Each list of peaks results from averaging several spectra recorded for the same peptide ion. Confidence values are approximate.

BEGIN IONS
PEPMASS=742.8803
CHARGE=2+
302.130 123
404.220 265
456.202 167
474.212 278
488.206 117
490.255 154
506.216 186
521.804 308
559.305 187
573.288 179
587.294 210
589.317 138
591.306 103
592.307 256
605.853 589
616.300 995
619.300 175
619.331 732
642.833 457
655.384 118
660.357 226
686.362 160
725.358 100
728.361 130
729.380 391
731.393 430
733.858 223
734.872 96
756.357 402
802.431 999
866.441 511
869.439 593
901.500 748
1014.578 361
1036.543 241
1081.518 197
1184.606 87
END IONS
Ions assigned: 404.220: y3; 616.300: y5; 729.380: y6; 866.441: y7; 1036.543: y9; 592.307: y10++; 642.833: y11++; 302.130: b3; 506.216: b5; 619.300: b6; 756.357: b7; 869.439: b8; 1081.518: b10; 488.206: b5-H2O; 591.306: a6; 728.361: a7; 733.858: parent-H2O++
Best match: AETFGIHIPDWAK
Match probability: 99%
Modified residues: none
Molecular formula: C70H101N17O19
Order not fixed by the main ion series: A1-E2, P9-D10, W11-K13

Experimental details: The sample was obtained from Zea mays. Tandem mass spectra were obtained by CID.